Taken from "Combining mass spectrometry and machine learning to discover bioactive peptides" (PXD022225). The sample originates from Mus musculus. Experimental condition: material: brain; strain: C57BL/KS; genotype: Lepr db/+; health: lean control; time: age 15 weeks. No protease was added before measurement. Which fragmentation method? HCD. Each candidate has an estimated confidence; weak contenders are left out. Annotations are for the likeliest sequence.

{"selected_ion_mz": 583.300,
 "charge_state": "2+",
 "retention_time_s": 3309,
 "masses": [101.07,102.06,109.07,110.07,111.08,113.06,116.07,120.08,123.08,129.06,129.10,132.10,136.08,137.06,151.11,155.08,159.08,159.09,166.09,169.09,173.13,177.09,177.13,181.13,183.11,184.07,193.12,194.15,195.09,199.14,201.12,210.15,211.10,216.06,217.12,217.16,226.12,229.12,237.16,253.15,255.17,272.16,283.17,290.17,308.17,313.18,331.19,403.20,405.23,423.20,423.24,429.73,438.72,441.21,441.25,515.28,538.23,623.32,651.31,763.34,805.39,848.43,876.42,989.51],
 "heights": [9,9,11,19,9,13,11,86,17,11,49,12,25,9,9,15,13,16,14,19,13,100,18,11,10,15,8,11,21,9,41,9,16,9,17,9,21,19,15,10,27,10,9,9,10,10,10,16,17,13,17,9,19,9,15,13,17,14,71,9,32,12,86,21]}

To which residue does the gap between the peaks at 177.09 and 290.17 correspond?
The match is leucine or isoleucine (L/I): gap 113.08, residue mass 113.08.

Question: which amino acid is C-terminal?
Alanine, symbol A.

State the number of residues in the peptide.
12 residues in total.

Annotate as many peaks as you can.
177.09 = y2; 876.42 = b9; 651.31 = b6; 805.39 = b8; 195.09 = b2; 226.12 = internal PGA; 989.51 = b10; 110.07 = immonium H; 438.72 = b9++; 538.23 = b5; 403.20 = b8++; 623.32 = a6; 515.28 = y6; 423.20 = b4; 159.08 = y2-H2O; 848.43 = a9; 272.16 = y3-H2O; 308.17 = b3; 290.17 = y3

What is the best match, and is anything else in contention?
* GHLDDLPGALSA, high

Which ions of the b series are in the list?
b2, b3, b4, b5, b6, b8, b9 and b10.

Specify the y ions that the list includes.
y2, y3 and y6.

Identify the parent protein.
Hemoglobin subunit alpha (Hba, P01942), residues 72 to 83 (shared; other genes: 6).